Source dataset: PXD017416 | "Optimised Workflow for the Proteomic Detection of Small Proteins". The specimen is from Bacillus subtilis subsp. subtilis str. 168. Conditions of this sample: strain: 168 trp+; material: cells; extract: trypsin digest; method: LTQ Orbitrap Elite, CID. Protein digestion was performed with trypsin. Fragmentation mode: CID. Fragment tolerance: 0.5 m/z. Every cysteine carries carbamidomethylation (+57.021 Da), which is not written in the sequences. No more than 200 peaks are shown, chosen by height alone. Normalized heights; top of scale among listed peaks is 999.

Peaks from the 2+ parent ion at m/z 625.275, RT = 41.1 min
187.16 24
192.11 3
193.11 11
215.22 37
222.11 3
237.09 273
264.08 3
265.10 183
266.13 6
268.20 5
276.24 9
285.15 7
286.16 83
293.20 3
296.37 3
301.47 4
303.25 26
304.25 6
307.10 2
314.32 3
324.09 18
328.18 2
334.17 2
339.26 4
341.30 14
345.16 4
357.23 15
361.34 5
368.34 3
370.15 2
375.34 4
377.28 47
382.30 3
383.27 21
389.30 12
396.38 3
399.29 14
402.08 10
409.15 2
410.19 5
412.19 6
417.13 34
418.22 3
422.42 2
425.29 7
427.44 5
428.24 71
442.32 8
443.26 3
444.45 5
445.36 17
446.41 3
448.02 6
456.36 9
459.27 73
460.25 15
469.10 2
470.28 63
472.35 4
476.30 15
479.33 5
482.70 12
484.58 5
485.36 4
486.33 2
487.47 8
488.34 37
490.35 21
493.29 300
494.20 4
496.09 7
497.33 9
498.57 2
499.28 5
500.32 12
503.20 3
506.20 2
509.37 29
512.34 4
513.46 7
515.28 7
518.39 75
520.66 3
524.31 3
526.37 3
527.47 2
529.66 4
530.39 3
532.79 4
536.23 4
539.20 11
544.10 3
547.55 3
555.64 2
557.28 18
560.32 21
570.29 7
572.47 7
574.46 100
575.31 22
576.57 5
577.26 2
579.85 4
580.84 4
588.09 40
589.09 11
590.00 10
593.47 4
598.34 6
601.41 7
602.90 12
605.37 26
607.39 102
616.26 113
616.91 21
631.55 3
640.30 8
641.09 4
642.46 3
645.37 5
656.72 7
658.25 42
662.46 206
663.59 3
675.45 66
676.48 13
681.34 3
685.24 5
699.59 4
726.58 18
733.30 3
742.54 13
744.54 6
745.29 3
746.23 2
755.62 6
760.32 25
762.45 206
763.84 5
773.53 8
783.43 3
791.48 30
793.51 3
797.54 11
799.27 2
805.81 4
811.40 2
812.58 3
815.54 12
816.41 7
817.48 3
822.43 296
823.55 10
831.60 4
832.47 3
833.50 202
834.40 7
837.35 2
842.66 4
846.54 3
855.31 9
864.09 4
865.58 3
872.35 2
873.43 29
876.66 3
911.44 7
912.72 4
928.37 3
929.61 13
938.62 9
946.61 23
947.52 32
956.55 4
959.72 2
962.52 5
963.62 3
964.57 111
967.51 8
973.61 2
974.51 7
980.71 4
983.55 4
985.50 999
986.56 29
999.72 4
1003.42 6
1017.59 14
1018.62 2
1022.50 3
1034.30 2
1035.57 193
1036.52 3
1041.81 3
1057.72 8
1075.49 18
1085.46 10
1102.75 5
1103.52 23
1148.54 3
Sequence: TYYCGDITEK, 0.99
Chemical formula: C54H80N12O20S; Theoretical neutral mass: 1248.5333 Da; Share of listed intensity explained: 51%; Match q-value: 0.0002; Taxon: Bacillus subtilis; Measured neutral mass: 1248.535 Da
Annotated peaks: a2+ = 237.09 | b2+ = 265.10 | y5++ = 303.25 | y3+ = 377.28 | b3+ = 428.24 | y4+ = 490.35 | y8++ = 493.29 | a4+ = 560.32 | y5+ = 605.37 | prec-H2O++ = 616.26 | y6+ = 662.46 | y6+ 13C = 663.59 | b6+ = 760.32 | y7+ = 822.43 | y7+ 13C = 823.55 | b7+ = 873.43 | y8+ = 985.50 | y8+ 13C = 986.56 | b9+ = 1103.52